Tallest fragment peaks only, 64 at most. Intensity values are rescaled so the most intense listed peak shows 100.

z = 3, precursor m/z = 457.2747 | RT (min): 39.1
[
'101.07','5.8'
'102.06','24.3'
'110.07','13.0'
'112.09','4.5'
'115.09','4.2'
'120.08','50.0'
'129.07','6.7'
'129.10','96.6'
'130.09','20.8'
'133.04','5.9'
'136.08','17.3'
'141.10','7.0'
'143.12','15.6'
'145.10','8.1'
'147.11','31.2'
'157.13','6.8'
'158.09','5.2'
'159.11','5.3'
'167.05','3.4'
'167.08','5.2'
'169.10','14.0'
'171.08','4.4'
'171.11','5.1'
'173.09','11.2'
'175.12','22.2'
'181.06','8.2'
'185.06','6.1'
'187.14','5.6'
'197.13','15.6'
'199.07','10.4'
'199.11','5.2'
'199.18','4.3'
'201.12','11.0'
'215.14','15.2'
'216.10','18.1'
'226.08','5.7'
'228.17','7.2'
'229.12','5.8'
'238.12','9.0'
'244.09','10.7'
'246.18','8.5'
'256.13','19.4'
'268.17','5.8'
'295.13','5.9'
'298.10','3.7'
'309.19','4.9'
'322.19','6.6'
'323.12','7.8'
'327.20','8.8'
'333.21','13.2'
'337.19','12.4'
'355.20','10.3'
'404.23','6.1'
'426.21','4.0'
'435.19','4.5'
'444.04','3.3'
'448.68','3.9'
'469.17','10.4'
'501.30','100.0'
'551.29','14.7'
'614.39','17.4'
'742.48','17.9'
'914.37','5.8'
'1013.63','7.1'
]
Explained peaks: 147.11 = y1+ | 246.18 = y2+ | 333.21 = y3+ | 501.30 = y5+ | 614.39 = y6+ | 742.48 = y7+ | 1013.63 = y10+ | 244.09 = b2+ | 129.10 = y1-H2O+ | 130.09 = y1-NH3+ | 228.17 = y2-H2O+ | 226.08 = b2-H2O+ | 216.10 = a2+ | 238.12 = internal-PAS-H2O | 256.13 = internal-PAS | 355.20 = internal-PASV | 102.06 = imm. E
Leading candidate: NELTAVKIPASVK
P(correct): 0.99
Modifications: none; Molecular formula: C61H108N16O19; Error: +3.4 ppm; Matched intensity: 50%; Order taken from the database: N1-E2, T4-V6, P9-A10

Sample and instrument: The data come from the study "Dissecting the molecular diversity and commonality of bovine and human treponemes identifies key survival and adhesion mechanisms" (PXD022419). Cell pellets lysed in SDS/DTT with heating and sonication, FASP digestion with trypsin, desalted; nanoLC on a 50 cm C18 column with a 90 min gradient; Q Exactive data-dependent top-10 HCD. Sample details: material: cell pellet. Cleavage enzyme: trypsin. MS instrument: Q Exactive.